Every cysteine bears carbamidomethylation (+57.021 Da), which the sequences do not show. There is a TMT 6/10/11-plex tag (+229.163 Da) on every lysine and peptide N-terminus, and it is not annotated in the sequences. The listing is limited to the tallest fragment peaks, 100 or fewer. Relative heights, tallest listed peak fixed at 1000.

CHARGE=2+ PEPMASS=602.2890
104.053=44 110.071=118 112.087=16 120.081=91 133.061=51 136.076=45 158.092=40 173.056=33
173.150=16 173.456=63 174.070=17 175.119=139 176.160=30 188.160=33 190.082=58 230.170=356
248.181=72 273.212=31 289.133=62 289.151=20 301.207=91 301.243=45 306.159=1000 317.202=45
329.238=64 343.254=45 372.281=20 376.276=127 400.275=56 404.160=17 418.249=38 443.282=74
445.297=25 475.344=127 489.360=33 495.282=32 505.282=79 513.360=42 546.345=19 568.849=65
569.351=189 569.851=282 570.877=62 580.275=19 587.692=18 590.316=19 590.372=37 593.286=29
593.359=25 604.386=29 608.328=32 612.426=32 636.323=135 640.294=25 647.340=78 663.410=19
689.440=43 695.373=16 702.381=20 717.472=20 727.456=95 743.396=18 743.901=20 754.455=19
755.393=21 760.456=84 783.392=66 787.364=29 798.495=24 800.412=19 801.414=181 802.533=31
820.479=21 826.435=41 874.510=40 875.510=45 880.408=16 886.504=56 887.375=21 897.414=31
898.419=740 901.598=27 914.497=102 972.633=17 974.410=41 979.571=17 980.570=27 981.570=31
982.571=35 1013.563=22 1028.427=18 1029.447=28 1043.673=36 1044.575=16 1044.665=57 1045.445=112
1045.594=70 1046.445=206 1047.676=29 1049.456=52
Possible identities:
* STSMFDMR 99%
Mods: only the fixed ones
Error: +0.6 ppm
Share of listed intensity explained: 42%
Cleavages seen: 7 of 7
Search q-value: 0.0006
From protein: LIM and calponin homology domains-containing protein 1 (LIMCH1, Q9UPQ0)
Species: Homo sapiens
Observed mass: 1202.563 Da
Residues the ladder does not order: none
Matched peaks: immonium M at 104.053, immonium R-NH3 at 112.087, immonium F at 120.081, y1-NH3 at 158.092, y1 at 175.119, whole tag at 230.170, y2-NH3 at 289.133, y2 at 306.159, b1 at 317.202, y3-NH3 at 404.160, b2 at 418.249, b3 at 505.282, parent-H2O 2+ at 593.286, a4 at 608.328, b4 at 636.323, a5 at 755.393, b5 at 783.392, b6-H2O at 880.408, y7 at 887.375, b6 at 898.419
Probably mixed in: AVIVDVK, charge 2, m/z 601.40; its peaks: y1 at 376.276, b2 at 400.275, y2 at 475.344, b3 at 513.360, y3 at 590.372, b4 at 612.426, y4 at 689.440, b5 at 727.456, y6 at 901.598

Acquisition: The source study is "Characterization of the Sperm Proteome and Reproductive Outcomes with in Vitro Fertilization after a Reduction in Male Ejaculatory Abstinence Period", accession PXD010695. The sample was prepared from Homo sapiens. Experimental condition: material: sperm from semen; clinical group: normal. Proteins were digested with trypsin. Fragment spectra were generated by HCD and measured on Orbitrap Fusion.